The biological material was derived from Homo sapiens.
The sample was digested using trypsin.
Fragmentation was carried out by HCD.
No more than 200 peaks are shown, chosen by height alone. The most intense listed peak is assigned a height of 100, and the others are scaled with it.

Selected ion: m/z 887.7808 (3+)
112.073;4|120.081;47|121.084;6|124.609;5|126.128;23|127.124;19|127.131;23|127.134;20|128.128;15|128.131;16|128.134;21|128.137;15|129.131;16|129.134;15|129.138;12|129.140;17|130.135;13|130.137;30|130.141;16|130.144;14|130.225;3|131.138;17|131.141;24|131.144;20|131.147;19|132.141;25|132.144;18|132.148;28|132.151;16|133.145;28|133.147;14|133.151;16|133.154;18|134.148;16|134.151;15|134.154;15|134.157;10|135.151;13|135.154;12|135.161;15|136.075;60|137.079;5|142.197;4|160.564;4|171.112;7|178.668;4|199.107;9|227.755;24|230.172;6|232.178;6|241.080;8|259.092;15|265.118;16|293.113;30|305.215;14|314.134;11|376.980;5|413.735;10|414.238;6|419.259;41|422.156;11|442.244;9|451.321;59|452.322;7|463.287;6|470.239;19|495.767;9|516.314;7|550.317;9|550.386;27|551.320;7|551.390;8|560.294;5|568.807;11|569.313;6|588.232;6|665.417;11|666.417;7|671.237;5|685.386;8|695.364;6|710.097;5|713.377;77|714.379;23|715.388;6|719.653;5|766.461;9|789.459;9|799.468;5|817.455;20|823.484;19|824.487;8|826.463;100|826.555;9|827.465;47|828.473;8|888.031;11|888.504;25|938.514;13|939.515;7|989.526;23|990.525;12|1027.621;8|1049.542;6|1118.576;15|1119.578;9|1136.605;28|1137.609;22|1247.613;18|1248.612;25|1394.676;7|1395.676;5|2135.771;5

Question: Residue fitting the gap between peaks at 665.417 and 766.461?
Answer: The observed gap, 101.044, agrees with the residue mass of threonine (T), 101.048.

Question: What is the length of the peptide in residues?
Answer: Peptide length = 18 residues.

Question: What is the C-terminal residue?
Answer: Lysine, written K.

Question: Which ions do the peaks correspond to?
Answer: 120.08 -> immonium F, 121.08 -> immonium F isotope, 126.13 -> tag reporter, 127.12 -> tag reporter, 127.13 -> tag reporter, 127.13 -> tag reporter, 128.13 -> tag reporter, 128.13 -> tag reporter, 128.13 -> tag reporter, 128.14 -> tag reporter, 129.13 -> tag reporter, 129.13 -> tag reporter, 129.14 -> tag reporter, 129.14 -> tag reporter, 130.14 -> tag reporter, 130.14 -> tag reporter, 130.14 -> tag reporter, 130.14 -> tag reporter, 131.14 -> tag reporter, 131.14 -> tag reporter, 131.14 -> tag reporter, 131.15 -> tag reporter, 132.14 -> tag reporter, 132.14 -> tag reporter, 132.15 -> tag reporter, 132.15 -> tag reporter, 133.15 -> tag reporter, 133.15 -> tag reporter, 133.15 -> tag reporter, 133.15 -> tag reporter, 134.15 -> tag reporter, 134.15 -> tag reporter, 134.15 -> tag reporter, 134.16 -> tag reporter, 135.15 -> tag reporter, 135.15 -> tag reporter, 135.16 -> tag reporter, 136.08 -> immonium Y, 137.08 -> immonium Y isotope, 171.11 -> internal PT-CO, 199.11 -> internal PT, 241.08 -> internal EE-H2O, 259.09 -> internal EE, 265.12 -> internal YE-CO, 293.11 -> internal YE, 305.22 -> intact tag, 314.13 -> internal PTD, 422.16 -> internal YEE, 451.32 -> y1, 452.32 -> y1 isotope, 463.29 -> b2, 550.32 -> b3, 550.39 -> y2, 551.39 -> y2 isotope, 560.29 -> y8-NH3++, 568.81 -> y8++, 569.31 -> y8++ isotope, 665.42 -> y3, 666.42 -> y3 isotope, 685.39 -> a4, 695.36 -> b4-H2O, 713.38 -> b4, 714.38 -> b4 isotope, 715.39 -> b4 2nd isotope, 766.46 -> y4, 823.48 -> y5, 824.49 -> y5 isotope, 826.46 -> b5, 827.47 -> b5 isotope, 828.47 -> b5 2nd isotope, 938.51 -> y6, 939.52 -> y6 isotope, 989.53 -> b6, 990.53 -> b6 isotope, 1118.58 -> b7, 1119.58 -> b7 isotope, 1136.61 -> y8, 1137.61 -> y8 isotope, 1247.61 -> b8, 1248.61 -> b8 isotope, 1394.68 -> b9, 1395.68 -> b9 isotope

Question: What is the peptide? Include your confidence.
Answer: [TMTpro]-TGSYIYEEFMPTDGTDVK[TMTpro], probability 0.99